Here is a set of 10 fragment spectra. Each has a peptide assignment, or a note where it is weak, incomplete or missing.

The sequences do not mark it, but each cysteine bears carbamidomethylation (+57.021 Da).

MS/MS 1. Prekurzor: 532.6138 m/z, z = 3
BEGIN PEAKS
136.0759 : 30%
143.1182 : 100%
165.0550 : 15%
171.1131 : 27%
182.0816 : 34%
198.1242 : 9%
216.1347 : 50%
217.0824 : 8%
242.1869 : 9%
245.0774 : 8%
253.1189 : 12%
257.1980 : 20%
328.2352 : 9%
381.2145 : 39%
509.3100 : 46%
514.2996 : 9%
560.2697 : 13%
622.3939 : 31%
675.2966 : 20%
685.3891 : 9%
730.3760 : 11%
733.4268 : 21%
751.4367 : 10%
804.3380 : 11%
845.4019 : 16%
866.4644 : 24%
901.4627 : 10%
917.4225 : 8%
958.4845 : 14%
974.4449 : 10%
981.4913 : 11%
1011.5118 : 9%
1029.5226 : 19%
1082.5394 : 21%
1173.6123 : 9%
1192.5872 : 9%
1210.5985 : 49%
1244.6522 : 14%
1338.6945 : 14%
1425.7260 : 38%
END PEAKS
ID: GISKGATDDEIKKAY
Probability correct: 99%
What each peak is: a2 at 143.1182; SK internal at 216.1347; y11 at 1210.5985; y4 at 509.3100; y3 at 381.2145; y13 at 1425.7260; y1 at 182.0816; y5 at 622.3939; imm. Y at 136.0759; b2 at 171.1131; y7 at 866.4644; y6-H2O at 733.4268; y9 at 1082.5394; KK internal at 257.1980; b9 at 845.4019; y12 at 1338.6945; y2 at 253.1189; y8 at 981.4913; b8 at 730.3760; y6 at 751.4367; b10 at 974.4449; KKA internal at 328.2352; y11-H2O at 1192.5872; SK-H2O internal at 198.1242; IK internal at 242.1869; b6 at 514.2996; TD internal at 217.0824; DE internal at 245.0774

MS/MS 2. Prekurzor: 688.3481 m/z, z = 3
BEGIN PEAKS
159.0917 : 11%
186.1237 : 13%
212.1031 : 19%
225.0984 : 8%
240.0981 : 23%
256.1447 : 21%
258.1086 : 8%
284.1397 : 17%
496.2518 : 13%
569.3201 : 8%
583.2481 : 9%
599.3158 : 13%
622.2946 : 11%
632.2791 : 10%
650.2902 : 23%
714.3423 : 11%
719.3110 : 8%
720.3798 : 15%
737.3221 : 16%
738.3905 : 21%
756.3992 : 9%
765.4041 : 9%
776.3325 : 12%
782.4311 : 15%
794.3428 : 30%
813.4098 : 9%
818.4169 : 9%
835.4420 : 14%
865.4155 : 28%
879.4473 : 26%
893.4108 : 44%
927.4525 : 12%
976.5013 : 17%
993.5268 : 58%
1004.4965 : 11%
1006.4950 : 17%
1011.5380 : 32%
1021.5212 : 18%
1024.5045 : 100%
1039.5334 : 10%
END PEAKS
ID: EQGKAKNPWPNVDSHSGVL
Probability correct: 90%
What each peak is: y10 at 1024.5045; a9 at 1011.5380; b2-H2O at 240.0981; PNVDSH internal at 650.2902; b7-H2O at 738.3905; b9-H2O at 1021.5212; y10-H2O at 1006.4950; b8-H2O at 835.4420; y6 at 599.3158; b5-H2O at 496.2518; y9 at 927.4525; y7 at 714.3423; imm. W at 159.0917; b9 at 1039.5334; y8 at 813.4098; b7 at 756.3992; b2 at 258.1086

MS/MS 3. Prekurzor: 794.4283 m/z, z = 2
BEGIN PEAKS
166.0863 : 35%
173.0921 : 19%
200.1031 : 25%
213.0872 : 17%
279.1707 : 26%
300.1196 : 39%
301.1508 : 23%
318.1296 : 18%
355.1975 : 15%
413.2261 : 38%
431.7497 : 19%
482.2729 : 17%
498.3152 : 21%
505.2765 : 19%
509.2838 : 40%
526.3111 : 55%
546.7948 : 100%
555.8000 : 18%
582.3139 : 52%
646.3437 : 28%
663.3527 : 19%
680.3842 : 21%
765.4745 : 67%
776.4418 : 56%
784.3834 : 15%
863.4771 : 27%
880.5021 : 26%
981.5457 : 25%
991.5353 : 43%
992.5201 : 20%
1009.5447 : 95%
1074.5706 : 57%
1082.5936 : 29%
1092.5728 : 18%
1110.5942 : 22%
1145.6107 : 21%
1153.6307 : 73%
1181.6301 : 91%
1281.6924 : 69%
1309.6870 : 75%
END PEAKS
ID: QQRLPGISETAQIF
Probability correct: 99%
What each peak is: b10-H2O 2+ at 546.7948; b9 at 1009.5447; b11 at 1181.6301; b12 at 1309.6870; a11 at 1153.6307; a12 at 1281.6924; b7-NH3 at 776.4418; b4 at 526.3111; b11-H2O 2+ at 582.3139; b9-H2O at 991.5353; b4-NH3 at 509.2838; SET-H2O internal at 300.1196; b3 at 413.2261; y1 at 166.0863; a10 at 1082.5936; b12-H2O 2+ at 646.3437; b8-NH3 at 863.4771; y2 at 279.1707; b8 at 880.5021; AQ internal at 200.1031; a9 at 981.5457; TAQ internal at 301.1508; b10 at 1110.5942; b6 at 680.3842; a4 at 498.3152; b9-NH3 at 992.5201; b6-NH3 at 663.3527; TA internal at 173.0921; b8-H2O 2+ at 431.7497; b9 2+ at 505.2765; b10-H2O at 1092.5728; b10 2+ at 555.8000; SET internal at 318.1296; PGIS internal at 355.1975

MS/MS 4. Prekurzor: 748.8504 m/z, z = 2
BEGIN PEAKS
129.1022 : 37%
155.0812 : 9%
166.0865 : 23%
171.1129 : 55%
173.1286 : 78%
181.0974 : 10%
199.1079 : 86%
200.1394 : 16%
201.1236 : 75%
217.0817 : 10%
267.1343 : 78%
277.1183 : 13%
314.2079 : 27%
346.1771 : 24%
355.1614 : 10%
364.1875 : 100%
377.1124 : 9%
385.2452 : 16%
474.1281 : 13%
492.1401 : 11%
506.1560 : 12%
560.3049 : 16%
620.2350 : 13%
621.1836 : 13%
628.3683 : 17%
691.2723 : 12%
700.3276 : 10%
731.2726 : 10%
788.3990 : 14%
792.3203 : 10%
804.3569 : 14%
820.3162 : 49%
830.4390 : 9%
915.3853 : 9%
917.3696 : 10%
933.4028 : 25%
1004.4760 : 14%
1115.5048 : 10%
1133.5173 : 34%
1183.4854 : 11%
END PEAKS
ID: SLIAKDCSEEPTF
Probability correct: 99%
What each peak is: y3 at 364.1875; PT internal at 199.1079; a2 at 173.1286; y2 at 267.1343; b2 at 201.1236; PT-CO internal at 171.1129; b10 at 1133.5173; b3 at 314.2079; y3-H2O at 346.1771; y1 at 166.0865; b6 at 628.3683; AK internal at 200.1394; b4 at 385.2452; b9 at 1004.4760; b7 at 788.3990; CSEE internal at 506.1560; y10 at 1183.4854; DCSE internal at 492.1401; b10-H2O at 1115.5048; PT-H2O internal at 181.0974; SE internal at 217.0817; CSE internal at 377.1124

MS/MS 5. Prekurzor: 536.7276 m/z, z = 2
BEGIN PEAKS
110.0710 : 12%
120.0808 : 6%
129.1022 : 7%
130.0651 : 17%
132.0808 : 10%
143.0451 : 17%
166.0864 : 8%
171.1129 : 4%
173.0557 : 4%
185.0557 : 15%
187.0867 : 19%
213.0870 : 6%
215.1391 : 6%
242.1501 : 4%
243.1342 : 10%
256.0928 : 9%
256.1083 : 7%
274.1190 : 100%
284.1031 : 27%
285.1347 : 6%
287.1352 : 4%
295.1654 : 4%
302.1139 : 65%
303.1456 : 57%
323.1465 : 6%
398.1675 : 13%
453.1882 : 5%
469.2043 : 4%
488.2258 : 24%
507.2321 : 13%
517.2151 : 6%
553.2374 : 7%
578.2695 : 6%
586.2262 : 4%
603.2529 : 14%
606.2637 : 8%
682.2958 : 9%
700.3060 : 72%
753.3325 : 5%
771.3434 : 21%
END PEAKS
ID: DWAPDGQHF
Probability correct: 99%
What each peak is: a2 at 274.1190; y6 at 700.3060; b2 at 302.1139; y2 at 303.1456; b2-H2O at 284.1031; y4 at 488.2258; y7 at 771.3434; y5 at 603.2529; PDGQ internal at 398.1675; imm. H at 110.0710; y6-H2O at 682.2958; y1 at 166.0864; y2-H2O at 285.1347; PD internal at 213.0870; imm. F at 120.0808; GQH internal at 323.1465; y7-H2O at 753.3325; y5-NH3 at 586.2262; DG internal at 173.0557

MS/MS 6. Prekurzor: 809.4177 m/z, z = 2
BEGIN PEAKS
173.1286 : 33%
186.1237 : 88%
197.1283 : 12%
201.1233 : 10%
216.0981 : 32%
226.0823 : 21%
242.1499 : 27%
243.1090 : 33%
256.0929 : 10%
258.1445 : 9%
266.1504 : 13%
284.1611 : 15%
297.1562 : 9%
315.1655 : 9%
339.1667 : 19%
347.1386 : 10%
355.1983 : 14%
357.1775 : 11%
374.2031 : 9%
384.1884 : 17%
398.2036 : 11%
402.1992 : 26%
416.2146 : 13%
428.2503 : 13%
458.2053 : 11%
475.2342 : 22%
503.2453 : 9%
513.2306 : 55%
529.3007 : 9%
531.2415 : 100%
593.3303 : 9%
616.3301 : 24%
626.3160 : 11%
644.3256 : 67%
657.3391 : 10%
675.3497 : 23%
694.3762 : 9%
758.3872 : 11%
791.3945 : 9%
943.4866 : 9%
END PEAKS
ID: TVKTNMPSVASQNQL
Probability correct: 60%
What each peak is: a2 at 173.1286; y2-H2O at 242.1499; b6 at 675.3497; y3-NH3 at 357.1775; b6-H2O at 657.3391; b2 at 201.1233; y9 at 943.4866; y3 at 374.2031

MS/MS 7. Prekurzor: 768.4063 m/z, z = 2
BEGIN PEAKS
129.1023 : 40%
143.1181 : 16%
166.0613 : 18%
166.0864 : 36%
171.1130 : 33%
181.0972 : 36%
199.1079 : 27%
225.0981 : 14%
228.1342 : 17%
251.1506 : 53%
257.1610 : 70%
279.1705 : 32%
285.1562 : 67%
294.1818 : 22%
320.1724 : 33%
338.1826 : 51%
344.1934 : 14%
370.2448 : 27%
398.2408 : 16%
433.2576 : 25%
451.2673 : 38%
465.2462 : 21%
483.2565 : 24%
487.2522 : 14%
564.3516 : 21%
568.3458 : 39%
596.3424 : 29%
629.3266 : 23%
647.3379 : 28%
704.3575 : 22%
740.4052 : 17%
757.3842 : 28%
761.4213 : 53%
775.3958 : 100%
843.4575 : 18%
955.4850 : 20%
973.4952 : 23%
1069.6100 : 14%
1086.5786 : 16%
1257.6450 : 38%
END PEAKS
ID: GAKSTTSAAPTLGGGLF
Probability correct: 99%
What each peak is: b9 at 775.3958; b3 at 257.1610; LGGG internal at 285.1562; y8 at 761.4213; b15 at 1257.6450; y1 at 166.0864; y2 at 279.1705; b9-H2O at 757.3842; PTLGGG internal at 483.2565; b15 2+ at 629.3266; b11 at 973.4952; b8 at 704.3575; b11-H2O at 955.4850; LGG internal at 228.1342; b12 at 1086.5786; b11 2+ at 487.2522; b4 at 344.1934

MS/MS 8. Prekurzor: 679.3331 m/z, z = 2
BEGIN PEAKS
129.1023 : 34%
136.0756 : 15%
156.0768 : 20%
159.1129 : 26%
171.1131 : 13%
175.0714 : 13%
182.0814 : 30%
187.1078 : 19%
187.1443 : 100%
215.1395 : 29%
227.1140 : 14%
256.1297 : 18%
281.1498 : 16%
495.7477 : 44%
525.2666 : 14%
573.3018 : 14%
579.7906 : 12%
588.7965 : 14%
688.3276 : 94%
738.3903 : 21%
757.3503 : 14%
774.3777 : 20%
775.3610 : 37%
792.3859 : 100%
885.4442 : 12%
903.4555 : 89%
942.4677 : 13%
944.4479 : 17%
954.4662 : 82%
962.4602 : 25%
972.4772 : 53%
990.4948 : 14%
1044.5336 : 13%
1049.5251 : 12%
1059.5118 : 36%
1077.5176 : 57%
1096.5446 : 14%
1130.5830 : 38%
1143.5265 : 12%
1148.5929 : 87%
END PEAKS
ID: TISRDDSKSSVY
Probability correct: 99%
What each peak is: a2 at 187.1443; b6 at 688.3276; b8 at 903.4555; b10 at 1077.5176; b9-H2O at 972.4772; b9 2+ at 495.7477; b7 at 775.3610; b10-H2O at 1059.5118; y1 at 182.0814; b2 at 215.1395; SV-CO internal at 159.1129; SV internal at 187.1078; y2 at 281.1498; imm. Y at 136.0756; b7-H2O at 757.3503; b9 at 990.4948; b11 2+ at 588.7965; b5 at 573.3018; SS internal at 175.0714; b8-H2O at 885.4442; a10 at 1049.5251; b11-H2O 2+ at 579.7906; y10 at 1143.5265

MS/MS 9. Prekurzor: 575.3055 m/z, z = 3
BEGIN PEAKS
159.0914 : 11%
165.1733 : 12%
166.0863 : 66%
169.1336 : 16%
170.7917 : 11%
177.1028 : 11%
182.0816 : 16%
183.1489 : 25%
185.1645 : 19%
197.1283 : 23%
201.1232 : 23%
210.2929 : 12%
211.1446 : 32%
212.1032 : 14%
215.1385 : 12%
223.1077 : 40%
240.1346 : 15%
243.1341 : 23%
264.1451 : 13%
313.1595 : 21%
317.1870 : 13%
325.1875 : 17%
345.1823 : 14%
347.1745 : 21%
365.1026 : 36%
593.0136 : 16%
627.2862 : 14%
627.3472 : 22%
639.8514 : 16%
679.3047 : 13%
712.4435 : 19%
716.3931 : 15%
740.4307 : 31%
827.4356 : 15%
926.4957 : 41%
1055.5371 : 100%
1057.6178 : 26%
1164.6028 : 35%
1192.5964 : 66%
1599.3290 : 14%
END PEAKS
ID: LVERELADEHLPVGF
Probability correct: 99%
What each peak is: b9 at 1055.5371; y1 at 166.0863; b10 at 1192.5964; b8 at 926.4957; y2 at 223.1077; a10 at 1164.6028; LP internal at 211.1446; b6 at 740.4307; LP-CO internal at 183.1489; PV internal at 197.1283; EL internal at 243.1341; b5 at 627.3472; a2 at 185.1645; PV-CO internal at 169.1336; EL-CO internal at 215.1385

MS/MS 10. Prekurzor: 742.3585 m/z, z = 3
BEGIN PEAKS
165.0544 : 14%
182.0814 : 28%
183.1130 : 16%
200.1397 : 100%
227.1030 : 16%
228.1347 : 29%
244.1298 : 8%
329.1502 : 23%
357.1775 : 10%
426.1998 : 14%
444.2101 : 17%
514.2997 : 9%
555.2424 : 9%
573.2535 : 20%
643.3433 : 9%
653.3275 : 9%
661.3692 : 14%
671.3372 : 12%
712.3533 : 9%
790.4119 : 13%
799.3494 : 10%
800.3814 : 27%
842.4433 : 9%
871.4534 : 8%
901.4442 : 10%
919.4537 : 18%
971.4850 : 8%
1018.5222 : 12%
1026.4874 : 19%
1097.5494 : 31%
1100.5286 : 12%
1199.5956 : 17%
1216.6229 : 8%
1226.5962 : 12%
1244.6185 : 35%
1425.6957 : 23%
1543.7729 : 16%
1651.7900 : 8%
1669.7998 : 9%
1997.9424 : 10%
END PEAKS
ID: NIEDKAEPEVEEKKDAAFY
Probability correct: 99%
What each peak is: a2 at 200.1397; b2 at 228.1347; y1 at 182.0814; b7 at 800.3814; y12 at 1425.6957; y2 at 329.1502; EDKA internal at 444.2101; y10 at 1199.5956; EP internal at 227.1030; b6 at 671.3372; y9 at 1100.5286; y17 at 1997.9424; b3 at 357.1775; a6 at 643.3433; PEVEEK internal at 712.3533; b6-H2O at 653.3275; y7 at 842.4433; y8 at 971.4850; DK internal at 244.1298

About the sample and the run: In terms of species, the sample is from Caenorhabditis elegans. The peptides come from proteins digested with chymotrypsin.